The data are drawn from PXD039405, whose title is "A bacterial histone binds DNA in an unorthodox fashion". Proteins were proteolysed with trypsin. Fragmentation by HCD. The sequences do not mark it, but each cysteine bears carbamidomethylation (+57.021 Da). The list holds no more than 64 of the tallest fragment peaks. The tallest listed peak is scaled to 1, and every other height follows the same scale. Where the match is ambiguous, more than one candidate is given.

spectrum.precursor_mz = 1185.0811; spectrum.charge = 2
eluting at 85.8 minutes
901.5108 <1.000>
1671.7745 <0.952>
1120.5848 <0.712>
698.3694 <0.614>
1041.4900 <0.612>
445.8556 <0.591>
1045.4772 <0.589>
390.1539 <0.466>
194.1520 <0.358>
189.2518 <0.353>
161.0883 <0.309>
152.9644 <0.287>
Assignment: FAQTHIDEVIIGHTNEPEYR
Assignment confidence: low, 60%
Alternative assignments: none close
Peak identities: [(1671.7745, "y14"), (698.3694, "b6"), (1041.4900, "b9"), (1045.4772, "y8")]